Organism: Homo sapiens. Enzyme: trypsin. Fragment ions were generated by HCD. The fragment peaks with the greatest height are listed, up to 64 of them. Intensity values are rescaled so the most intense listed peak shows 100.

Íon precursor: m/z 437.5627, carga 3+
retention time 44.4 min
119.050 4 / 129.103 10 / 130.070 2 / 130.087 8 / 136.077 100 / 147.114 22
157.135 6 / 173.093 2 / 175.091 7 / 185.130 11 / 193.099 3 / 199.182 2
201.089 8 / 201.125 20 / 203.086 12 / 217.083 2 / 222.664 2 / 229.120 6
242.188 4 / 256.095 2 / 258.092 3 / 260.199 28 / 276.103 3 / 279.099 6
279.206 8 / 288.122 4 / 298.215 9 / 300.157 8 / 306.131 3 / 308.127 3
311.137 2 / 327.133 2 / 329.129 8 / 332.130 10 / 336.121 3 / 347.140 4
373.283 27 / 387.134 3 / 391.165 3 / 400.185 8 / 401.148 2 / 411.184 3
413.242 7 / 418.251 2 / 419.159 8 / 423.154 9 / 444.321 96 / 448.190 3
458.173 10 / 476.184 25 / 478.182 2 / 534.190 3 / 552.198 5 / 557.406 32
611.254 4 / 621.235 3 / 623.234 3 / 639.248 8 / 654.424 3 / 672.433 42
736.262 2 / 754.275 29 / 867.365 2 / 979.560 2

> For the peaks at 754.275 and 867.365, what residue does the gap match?
Measured gap 113.090 versus residue mass 113.084: a match to leucine or isoleucine (L/I).

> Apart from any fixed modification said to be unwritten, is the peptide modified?
No, none.

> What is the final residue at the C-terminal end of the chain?
Lysine (K)

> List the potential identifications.
MAESGYDIALLK
ID confidence: 99%

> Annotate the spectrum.
136.077 [immonium Y], 444.321 [y4], 672.433 [y6], 557.406 [y5], 754.275 [b7], 260.199 [y2], 373.283 [y3], 476.184 [b5], 147.114 [y1], 201.125 [DI-CO internal], 203.086 [b2], 185.130 [IA internal], 332.130 [b3], 458.173 [b5-H2O], 129.103 [y1-H2O], 298.215 [IAL internal], 423.154 [SGYD internal], 201.089 [AE internal], 300.157 [DIA internal], 419.159 [b4], 130.087 [y1-NH3], 279.206 [y5(2+)], 639.248 [b6], 413.242 [DIAL internal], 175.091 [a2], 279.099 [YD internal], 229.120 [DI internal], 157.135 [IA-CO internal], 288.122 [AES internal], 242.188 [y2-H2O], 611.254 [a6], 621.235 [b6-H2O], 391.165 [a4], 336.121 [GYD internal], 448.190 [a5], 308.127 [SGY internal], 654.424 [y6-H2O], 401.148 [b4-H2O], 736.262 [b7-H2O], 867.365 [b8], 418.251 [y7(2+)], 222.664 [y4(2+)], 173.093 [AE-CO internal], 217.083 [ES internal], 979.560 [y9]

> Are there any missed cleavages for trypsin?
None present.